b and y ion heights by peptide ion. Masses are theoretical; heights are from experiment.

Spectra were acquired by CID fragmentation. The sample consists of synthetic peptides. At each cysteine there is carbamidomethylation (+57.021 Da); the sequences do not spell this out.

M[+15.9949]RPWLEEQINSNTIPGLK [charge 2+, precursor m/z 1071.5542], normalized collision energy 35
1838.965|0.05 (y16)
1728.837|0.95 (b14)
1313.706|0.20 (y12)
1199.588|0.15 (b9)
1184.663|0.10 (y11)
1086.504|0.05 (b8)
1056.605|0.10 (y10)
998.501|0.15 (b17++)
998.037|0.05 (y17++)
958.445|0.20 (b7)
943.521|0.10 (y9)
941.959|0.10 (b16++)
829.403|0.25 (b6)
808.380|0.10 (b13++)
527.355|0.05 (y5)
414.271|1.00 (y4)

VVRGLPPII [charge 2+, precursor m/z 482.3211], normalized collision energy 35
832.540|0.23 (b8)
765.498|0.03 (y7)
719.456|0.02 (b7)
622.404|0.07 (b6)
609.397|0.02 (y6)
525.351|0.89 (b5)
439.292|1.00 (y4)
432.787|0.02 (y8++)
416.774|0.98 (b8++)
383.253|0.03 (y7++)
360.232|0.55 (b7++)
355.245|0.04 (b3)
342.239|0.06 (y3)
311.705|0.04 (b6++)
199.144|0.01 (b2)

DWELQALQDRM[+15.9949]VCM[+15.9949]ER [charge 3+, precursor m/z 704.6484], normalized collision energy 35
984.479|0.03 (b8)
905.916|1.00 (y14++)
857.331|0.05 (y6)
856.420|0.07 (b7)
841.395|0.63 (y13++)
784.853|0.57 (y12++)
751.359|0.04 (b12++)
743.336|0.06 (b6)
720.823|0.37 (y11++)
685.305|0.23 (y10++)
672.299|0.11 (b5)
628.763|0.22 (y9++)
611.228|0.05 (y4)
564.733|0.13 (y8++)
544.240|0.10 (b4)
507.220|0.04 (y7++)
431.156|0.16 (b3)
302.114|0.15 (b2)

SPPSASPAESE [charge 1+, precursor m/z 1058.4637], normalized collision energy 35
971.432|0.21 (y10)
911.411|0.20 (b10)
874.379|1.00 (y9)
824.378|0.43 (b9)
777.326|0.01 (y8)
695.336|0.08 (b8)
690.294|0.03 (y7)
619.257|0.23 (y6)
532.225|0.45 (y5)
527.246|0.11 (b6)
440.214|0.05 (b5)
364.135|0.01 (y3)

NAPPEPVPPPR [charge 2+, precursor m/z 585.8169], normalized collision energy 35
985.547|0.03 (y9)
888.494|0.02 (y8)
705.357|0.05 (b7)
662.398|0.03 (y6)
528.795|0.02 (y10++)
509.235|0.02 (b5)
493.277|1.00 (y9++)
466.277|0.07 (y4)